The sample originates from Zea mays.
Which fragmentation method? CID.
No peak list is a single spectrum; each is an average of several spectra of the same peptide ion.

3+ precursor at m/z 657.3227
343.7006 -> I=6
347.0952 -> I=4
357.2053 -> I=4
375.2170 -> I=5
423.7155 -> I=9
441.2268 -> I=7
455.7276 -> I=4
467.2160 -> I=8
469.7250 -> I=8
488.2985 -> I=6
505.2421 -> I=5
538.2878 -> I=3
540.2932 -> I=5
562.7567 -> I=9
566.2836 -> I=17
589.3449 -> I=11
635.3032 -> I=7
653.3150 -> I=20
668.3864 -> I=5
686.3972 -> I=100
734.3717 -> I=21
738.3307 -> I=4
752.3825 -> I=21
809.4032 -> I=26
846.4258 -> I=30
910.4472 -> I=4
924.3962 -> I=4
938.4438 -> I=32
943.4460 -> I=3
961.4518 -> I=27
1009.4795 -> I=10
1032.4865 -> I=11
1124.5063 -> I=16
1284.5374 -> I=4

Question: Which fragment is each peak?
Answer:
| m/z | ion |
|---|---|
| 375.2170 | y3 +EVK |
| 488.2985 | y4 +L |
| 589.3449 | y5 +T |
| 686.3972 | y6 +P |
| 343.7006 | y6^2+ |
| 846.4258 | y7 +C[Carbamidomethyl] |
| 423.7155 | y7^2+ |
| 961.4518 | y8 +D |
| 1032.4865 | y9 +A |
| 467.2160 | b4 |
| 566.2836 | b5 +V |
| 653.3150 | b6 +S |
| 752.3825 | b7 +V |
| 809.4032 | b8 +G |
| 938.4438 | b9 +E |
| 469.7250 | b9^2+ |
| 1009.4795 | b10 +A |
| 505.2421 | b10^2+ |
| 1124.5063 | b11 +D |
| 562.7567 | b11^2+ |
| 1284.5374 | b12 +C[Carbamidomethyl] |
| 357.2053 | y3-H2O |
| 668.3864 | y6-H2O |
| 943.4460 | y8-H2O |
| 635.3032 | b6-H2O |
| 734.3717 | b7-H2O |
| 538.2878 | a5 |
| 910.4472 | a9 |
| 347.0952 | internal ADC[Carbamidomethyl] |
| 441.2268 | internal PTLE |
| 540.2932 | internal PTLEV |

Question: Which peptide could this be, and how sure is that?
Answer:
1. SIEHVSVGEADC[Carbamidomethyl]PTLEVK	99%

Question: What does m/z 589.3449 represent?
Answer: m/z 589.3449 = y5; the last 5 residues (TLEVK), charge 1+.

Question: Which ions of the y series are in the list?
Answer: y3, y4, y5, y6, y7, y8 and y9.

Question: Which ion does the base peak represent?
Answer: The signal at m/z 686.3972 is annotated y6: the last 6 residues (PTLEVK), charge 1+.

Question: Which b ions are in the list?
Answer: b4, b5, b6, b7, b8, b9, b10, b11 and b12.